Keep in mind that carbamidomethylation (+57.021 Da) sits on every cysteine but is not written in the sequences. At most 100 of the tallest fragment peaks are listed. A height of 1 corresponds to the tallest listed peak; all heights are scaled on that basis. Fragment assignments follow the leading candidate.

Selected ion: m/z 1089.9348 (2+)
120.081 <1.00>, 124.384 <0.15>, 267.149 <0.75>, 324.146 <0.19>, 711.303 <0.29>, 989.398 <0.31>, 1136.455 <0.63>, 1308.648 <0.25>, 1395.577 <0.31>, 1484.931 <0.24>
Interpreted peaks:
711.303 → y6
989.398 → y8 +YD
1136.455 → y9 +F
1395.577 → y11 +MQ
267.149 → a2
120.081 → immonium F
Candidates:
- FFDSDTAMQFYDSCETSK, 0.60
- something unlisted, 0.40

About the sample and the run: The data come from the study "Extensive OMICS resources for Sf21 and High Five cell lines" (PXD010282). The study's record names Spodoptera frugiperda and Trichoplusia ni. The proteins were cleaved with trypsin. Where isotope peaks gave a fragment's charge, it was converted to its singly charged m/z.